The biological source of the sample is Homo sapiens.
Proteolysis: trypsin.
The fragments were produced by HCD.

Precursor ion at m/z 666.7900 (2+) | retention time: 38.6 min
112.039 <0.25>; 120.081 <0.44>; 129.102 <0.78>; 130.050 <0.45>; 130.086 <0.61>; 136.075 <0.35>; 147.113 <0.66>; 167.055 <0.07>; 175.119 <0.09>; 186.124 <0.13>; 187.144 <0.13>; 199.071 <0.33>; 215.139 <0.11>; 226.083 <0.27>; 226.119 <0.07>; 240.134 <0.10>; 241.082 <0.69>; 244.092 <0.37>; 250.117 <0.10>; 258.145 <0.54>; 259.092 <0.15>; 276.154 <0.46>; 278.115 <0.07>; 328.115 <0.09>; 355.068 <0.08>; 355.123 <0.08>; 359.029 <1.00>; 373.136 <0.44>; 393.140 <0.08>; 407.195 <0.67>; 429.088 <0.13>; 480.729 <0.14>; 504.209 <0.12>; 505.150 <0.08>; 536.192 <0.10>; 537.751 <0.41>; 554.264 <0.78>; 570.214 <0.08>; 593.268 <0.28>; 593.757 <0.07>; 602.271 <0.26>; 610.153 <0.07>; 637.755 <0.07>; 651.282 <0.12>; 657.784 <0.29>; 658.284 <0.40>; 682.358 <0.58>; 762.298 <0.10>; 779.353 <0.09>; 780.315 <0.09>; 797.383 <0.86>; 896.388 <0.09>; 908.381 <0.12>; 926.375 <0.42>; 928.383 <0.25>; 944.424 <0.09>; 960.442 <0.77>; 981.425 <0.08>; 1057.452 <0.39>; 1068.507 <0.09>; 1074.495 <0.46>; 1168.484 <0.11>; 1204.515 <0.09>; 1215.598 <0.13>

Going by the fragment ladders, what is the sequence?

Precursor at m/z 666.7900 and 2+, hence neutral mass 1331.565 Da.

In the y series, reading runs from the C-terminus and begins at water plus a proton (19.018):
y1 147.113: +128.095 = K
y2 276.154: +129.041 = E
y3 407.195: +131.041 = M
y4 554.264: +147.069 = F
y5 682.358: +128.094 = K
y6 797.383: +115.025 = D
y7 960.442: +163.059 = Y
y8 1074.495: +114.053 = N
The whole peptide (MH+) lies 258.08 above the last y ion, matching tentatively E + E

b fragments, read from the N-terminus, starting with one proton (1.007):
b1 130.050: +129.043 = tentatively E
b2 259.092: +129.042 = E
b3 373.136: +114.044 = N

These singly charged ions give only part of the sequence: (129.043 Da)ENYDKFMEK.

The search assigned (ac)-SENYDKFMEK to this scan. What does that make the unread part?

129.043: (ac)-S, 129.043 by calculation
The whole peptide comes to 1331.570 Da, against 1331.565 measured.

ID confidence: confident
Peak annotations: 120.081 = F immonium | 129.102 = y1-18 | 130.050 = b1 | 130.086 = y1-17 | 136.075 = Y immonium | 147.113 = y1 | 226.083 = internal-EN-18 | 241.082 = b2-18 | 244.092 = internal-EN | 250.117 = internal-NY-28 | 258.145 = y2-18 | 259.092 = b2 | 276.154 = y2 | 278.115 = internal-NY | 355.123 = b3-18 | 373.136 = b3 | 393.140 = internal-NYD | 407.195 = y3 | 480.729 = y7(2+) | 537.751 = y8(2+) | 554.264 = y4 | 593.268 = y9-18(2+) | 593.757 = y9-17(2+) | 602.271 = y9(2+) | 657.784 = prec-18(2+) | 658.284 = prec-17(2+) | 682.358 = y5 | 762.298 = b6-17 | 797.383 = y6 | 908.381 = b7-18 | 960.442 = y7 | 1074.495 = y8